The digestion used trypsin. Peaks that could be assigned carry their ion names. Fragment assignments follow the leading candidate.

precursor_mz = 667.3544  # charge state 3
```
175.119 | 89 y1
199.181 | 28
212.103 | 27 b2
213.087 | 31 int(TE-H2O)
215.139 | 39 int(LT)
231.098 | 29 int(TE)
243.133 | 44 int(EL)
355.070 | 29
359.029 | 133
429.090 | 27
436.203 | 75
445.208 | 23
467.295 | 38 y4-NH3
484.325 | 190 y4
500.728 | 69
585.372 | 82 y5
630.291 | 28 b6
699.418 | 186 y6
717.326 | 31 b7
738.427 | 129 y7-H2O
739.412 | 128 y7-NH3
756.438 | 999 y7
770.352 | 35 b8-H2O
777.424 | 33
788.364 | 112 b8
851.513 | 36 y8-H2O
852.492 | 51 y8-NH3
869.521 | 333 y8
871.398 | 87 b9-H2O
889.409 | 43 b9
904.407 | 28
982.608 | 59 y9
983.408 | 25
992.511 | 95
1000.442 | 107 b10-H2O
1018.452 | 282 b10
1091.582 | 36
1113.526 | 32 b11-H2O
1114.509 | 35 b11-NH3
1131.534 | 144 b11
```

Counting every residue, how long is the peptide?
Residue count: 19.

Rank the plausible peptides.
NPGLTM(+15.99)SATELIGNTPLVR (confidence 98%)

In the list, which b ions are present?
b2, b6, b7, b8, b9, b10 and b11.

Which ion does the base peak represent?
mz=756.438; ion=y7; description=the last 7 residues (GNTPLVR), charge 1+